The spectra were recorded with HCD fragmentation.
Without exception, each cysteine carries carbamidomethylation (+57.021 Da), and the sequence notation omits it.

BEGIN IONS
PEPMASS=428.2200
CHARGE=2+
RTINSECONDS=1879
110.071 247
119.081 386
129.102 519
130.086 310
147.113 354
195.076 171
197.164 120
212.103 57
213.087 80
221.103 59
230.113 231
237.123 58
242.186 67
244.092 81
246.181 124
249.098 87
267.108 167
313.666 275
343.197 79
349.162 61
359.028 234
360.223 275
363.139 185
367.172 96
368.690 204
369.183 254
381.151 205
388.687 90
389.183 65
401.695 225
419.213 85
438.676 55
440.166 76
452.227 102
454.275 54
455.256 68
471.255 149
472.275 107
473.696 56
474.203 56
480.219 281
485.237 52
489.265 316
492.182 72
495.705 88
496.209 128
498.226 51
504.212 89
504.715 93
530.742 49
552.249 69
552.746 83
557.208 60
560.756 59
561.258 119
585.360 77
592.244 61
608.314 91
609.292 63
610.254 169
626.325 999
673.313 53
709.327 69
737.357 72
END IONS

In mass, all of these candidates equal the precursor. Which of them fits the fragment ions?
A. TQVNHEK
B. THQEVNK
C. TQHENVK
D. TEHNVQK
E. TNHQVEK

C
Per candidate, the matched b and y ions number 5 for A, 6 for B, 11 for C, 2 for D and 2 for E.

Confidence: 0.99
Annotation: imm. H at 110.07; y(1)-H2O at 129.10; y(1)-NH3 at 130.09; y(1) at 147.11; b(2)-H2O at 212.10; b(2)-NH3 at 213.09; b(2) at 230.11; internal EN at 244.09; y(2) at 246.18; internal HE-H2O at 249.10; internal HE at 267.11; y(5)²⁺ at 313.67; y(3)-NH3 at 343.20; b(3)-H2O at 349.16; y(3) at 360.22; internal HEN-H2O at 363.14; b(3) at 367.17; y(6)-H2O²⁺ at 368.69; y(6)-NH3²⁺ at 369.18; internal HEN at 381.15; parent-H2O²⁺ at 419.21; y(4)-H2O at 471.26; internal HENV at 480.22; y(4) at 489.27; b(4) at 496.21; b(5)-H2O at 592.24; y(5)-H2O at 608.31; y(5)-NH3 at 609.29; b(5) at 610.25; y(5) at 626.33; b(6) at 709.33; y(6)-NH3 at 737.36